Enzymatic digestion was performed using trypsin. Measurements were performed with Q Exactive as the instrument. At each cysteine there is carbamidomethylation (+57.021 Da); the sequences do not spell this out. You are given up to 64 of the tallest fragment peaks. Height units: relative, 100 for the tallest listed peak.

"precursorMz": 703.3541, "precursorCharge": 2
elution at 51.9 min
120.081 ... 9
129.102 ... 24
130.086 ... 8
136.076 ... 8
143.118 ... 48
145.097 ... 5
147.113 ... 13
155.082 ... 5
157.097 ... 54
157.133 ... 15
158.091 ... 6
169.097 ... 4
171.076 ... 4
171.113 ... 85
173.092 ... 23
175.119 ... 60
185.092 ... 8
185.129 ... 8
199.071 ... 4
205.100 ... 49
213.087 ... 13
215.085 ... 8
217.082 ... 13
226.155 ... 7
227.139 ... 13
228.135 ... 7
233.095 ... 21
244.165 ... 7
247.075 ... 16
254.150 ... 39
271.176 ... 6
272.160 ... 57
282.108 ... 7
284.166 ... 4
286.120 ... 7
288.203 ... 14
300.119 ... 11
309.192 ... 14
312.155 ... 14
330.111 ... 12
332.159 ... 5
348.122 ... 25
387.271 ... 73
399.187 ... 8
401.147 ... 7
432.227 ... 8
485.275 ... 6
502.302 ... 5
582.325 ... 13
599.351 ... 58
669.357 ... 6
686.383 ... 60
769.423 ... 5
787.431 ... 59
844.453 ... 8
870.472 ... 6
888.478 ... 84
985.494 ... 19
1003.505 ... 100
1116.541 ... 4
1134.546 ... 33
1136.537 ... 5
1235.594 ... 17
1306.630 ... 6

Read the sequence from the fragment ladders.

With m/z 703.3541 and charge 2+, the precursor has a neutral mass of 1404.694 Da.

y series (read from the C-terminus; start 19.018, water plus a proton):
y1 175.119: +156.101 = R
y2 288.203: +113.084 = L/I
y3 387.271: +99.068 = V
y4 502.302: +115.031 = D
y5 599.351: +97.049 = P
y6 686.383: +87.032 = S
y7 787.431: +101.048 = T
y8 888.478: +101.047 = T
y9 1003.505: +115.027 = D
y10 1134.546: +131.041 = M
y11 1235.594: +101.048 = T
y12 1306.630: +71.036 = A
From the final y ion to the whole peptide (MH+): 99.07 = V

Reading the b ions from the N-terminus, with a proton (1.007) as the start:
b2 171.113: +170.106 = maybe A + V, or G + L/I; order not shown
b3 272.160: +101.047 = T

Spectrum assigned to VATMDTTSPDVLR (calc. 1404.692 Da). Telling L from I takes more than these masses.

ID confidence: secure
Fragment annotation: y9 at 1003.505; b2 at 171.113; y8 at 888.478; y3 at 387.271; y6 at 686.383; y1 at 175.119; y7 at 787.431; y5 at 599.351; b3 at 272.160; internal SP-CO at 157.097; internal TM-CO at 205.100; a2 at 143.118; b3-H2O at 254.150; y10 at 1134.546; internal TMD at 348.122; internal AT at 173.092; internal TM at 233.095; y9-H2O at 985.494; y11 at 1235.594; internal MD at 247.075; internal PDV at 312.155; y2 at 288.203; y5-NH3 at 582.325; internal PD at 213.087; internal DT at 217.082; internal TMD-H2O at 330.111; internal SPD at 300.119; internal SPDV at 399.187; internal SP at 185.092; internal TM-H2O at 215.085; internal SPD-H2O at 282.108; a3 at 244.165; y1-NH3 at 158.091; y2-NH3 at 271.176; y8-H2O at 870.472; y12 at 1306.630; y4-NH3 at 485.275; y6-NH3 at 669.357; y4 at 502.302; internal AT-CO at 145.097; internal AT-H2O at 155.082; y7-H2O at 769.423; y10-H2O at 1116.541; internal DT-H2O at 199.071